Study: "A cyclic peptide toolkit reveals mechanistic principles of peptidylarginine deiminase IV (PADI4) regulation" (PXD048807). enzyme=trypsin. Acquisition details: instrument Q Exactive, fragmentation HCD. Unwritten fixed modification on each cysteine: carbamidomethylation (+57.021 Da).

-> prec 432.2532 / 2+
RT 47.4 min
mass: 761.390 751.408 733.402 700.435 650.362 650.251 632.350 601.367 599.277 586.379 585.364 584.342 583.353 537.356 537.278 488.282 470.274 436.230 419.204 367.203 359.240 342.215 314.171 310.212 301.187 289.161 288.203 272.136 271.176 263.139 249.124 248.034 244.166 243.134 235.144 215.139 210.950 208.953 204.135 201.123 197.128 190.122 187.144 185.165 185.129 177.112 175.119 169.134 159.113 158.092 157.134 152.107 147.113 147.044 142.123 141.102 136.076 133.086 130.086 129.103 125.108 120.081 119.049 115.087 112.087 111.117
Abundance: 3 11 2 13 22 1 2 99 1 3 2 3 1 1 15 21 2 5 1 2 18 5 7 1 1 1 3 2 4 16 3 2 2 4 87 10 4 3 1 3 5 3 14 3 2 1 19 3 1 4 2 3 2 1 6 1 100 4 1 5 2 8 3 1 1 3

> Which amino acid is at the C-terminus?
Arginine, symbol R.

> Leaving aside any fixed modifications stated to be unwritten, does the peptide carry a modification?
The answer is no.

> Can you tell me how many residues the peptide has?
7 residues in total.

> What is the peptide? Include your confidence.
1. YVLEALR (firm)

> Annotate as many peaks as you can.
R-NH3 immonium 112.087
Y immonium 136.076
internal AL-CO 157.134
y1-NH3 158.092
y1 175.119
internal AL 185.129
internal LE-CO 215.139
a2 235.144
internal LE 243.134
b2 263.139
y2-NH3 271.176
y2 288.203
y5²⁺ 301.187
internal LEA 314.171
y3-NH3 342.215
y3 359.240
y4-H2O 470.274
y4 488.282
y5-H2O 583.353
y5-NH3 584.342
y5 601.367
y6 700.435

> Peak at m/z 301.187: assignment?
The signal at m/z 301.187 corresponds to y5²⁺, namely the last 5 residues (LEALR), charge 2+.